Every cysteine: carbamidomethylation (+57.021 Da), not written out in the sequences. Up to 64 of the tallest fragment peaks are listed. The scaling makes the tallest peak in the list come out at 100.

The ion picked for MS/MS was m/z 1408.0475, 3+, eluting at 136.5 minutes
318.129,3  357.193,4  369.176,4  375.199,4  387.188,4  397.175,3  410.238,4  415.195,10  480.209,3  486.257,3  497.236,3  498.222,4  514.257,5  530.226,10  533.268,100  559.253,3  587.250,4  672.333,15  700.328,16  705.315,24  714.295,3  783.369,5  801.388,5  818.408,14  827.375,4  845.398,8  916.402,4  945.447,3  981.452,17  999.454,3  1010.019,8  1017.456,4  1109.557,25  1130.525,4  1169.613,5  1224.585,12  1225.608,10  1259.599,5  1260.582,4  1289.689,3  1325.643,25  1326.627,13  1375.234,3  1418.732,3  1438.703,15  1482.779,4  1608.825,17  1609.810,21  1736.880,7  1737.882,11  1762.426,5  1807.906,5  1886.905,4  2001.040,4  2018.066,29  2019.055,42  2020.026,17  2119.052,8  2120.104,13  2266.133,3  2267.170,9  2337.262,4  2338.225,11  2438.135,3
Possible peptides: {"WVEDGLTDTLEQSGLGAIAFTPLAQGLLTDKYLGDGTAER": "99%"}
Modifications: none
Chemical formula: C187H293N47O64
Calculated mass: 4221.1117 Da
Bonds covered: 24 of 39
Protein: L-glyceraldehyde 3-phosphate reductase (mgrA, A0AAJ5SLN0)
Location: 217-256
Measured neutral mass: 4221.121 Da
Residues whose order the peaks leave open: W1-E3, Q12-L15, G16-A19, F20-T21, P22-L23, G26-L27, G34-D35, G36-T37, A38-R40
Assignments: 318.129 int(TDT), 357.193 y(3)-H2O, 375.199 y(3), 387.188 int(DGLT), 410.238 int(PLAQ), 415.195 b(3), 530.226 b(4), 533.268 y(5), 559.253 a(5), 587.250 b(5), 672.333 a(6), 700.328 b(6), 705.315 y(7), 783.369 b(7)-H2O, 801.388 b(7), 818.408 y(8), 916.402 b(8), 981.452 y(9), 999.454 b(9)-H2O, 1017.456 b(9), 1109.557 y(10), 1130.525 b(10), 1224.585 y(11), 1259.599 b(11), 1289.689 y(25)²⁺, 1325.643 y(12), 1438.703 y(13), 1608.825 y(15), 1736.880 y(16), 1737.882 y(16)+i, 1807.906 y(17), 2001.040 y(19)-NH3, 2018.066 y(19), 2019.055 y(19)+i, 2266.133 y(21)

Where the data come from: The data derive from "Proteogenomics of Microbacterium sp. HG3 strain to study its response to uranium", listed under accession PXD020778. The origin of the sample is Microbacterium sp. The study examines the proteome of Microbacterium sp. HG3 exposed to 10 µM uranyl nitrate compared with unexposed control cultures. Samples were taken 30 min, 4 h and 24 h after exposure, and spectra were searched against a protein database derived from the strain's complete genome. Sample details: strain: HG3. The sample was digested using trypsin. The experiment used Q Exactive HF as its mass spectrometer.